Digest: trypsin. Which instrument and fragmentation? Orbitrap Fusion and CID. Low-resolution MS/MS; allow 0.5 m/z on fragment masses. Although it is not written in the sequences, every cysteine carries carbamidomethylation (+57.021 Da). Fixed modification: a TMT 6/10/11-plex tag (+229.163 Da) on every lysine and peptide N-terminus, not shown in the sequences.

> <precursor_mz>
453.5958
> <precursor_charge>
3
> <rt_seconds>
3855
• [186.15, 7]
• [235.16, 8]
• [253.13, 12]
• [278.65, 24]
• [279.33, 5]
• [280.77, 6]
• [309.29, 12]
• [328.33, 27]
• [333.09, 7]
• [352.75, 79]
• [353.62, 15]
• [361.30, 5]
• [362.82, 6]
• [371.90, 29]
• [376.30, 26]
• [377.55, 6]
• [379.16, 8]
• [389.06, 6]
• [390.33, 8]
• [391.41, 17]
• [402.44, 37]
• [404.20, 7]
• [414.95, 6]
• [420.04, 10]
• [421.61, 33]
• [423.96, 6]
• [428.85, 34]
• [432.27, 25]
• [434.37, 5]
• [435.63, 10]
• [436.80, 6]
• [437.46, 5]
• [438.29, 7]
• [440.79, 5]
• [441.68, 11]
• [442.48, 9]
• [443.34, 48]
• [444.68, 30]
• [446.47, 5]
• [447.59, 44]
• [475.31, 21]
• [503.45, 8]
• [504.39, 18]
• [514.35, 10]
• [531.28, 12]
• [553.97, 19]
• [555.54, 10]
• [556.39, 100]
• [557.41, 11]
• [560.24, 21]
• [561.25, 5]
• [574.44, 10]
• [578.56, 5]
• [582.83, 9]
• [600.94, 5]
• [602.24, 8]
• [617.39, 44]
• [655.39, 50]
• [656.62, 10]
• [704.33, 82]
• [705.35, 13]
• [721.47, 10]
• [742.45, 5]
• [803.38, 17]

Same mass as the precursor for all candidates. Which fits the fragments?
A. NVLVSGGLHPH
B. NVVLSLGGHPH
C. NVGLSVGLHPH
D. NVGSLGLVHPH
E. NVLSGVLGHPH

Selected: A, NVLVSGGLHPH. In terms of matched b and y ions, the counts are 17 for A, 13 for B, 8 for C, 5 for D and 11 for E.

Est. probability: 0.99
Marked peaks:
m/z 253.13: y2
m/z 280.77: y5²⁺
m/z 309.29: y6²⁺
m/z 352.75: y7²⁺
m/z 362.82: b5-H2O²⁺
m/z 371.90: b5²⁺
m/z 391.41: b6-H2O²⁺
m/z 402.44: y8²⁺
m/z 428.85: b7²⁺
m/z 443.34: b2
m/z 447.59: precursor-H2O³⁺
m/z 553.97: b9²⁺
m/z 556.39: b3
m/z 557.41: b3 M+1
m/z 560.24: y5
m/z 561.25: y5 M+1
m/z 602.24: b10²⁺
m/z 617.39: y6
m/z 655.39: b4
m/z 704.33: y7
m/z 705.35: y7 M+1
m/z 742.45: b5
m/z 803.38: y8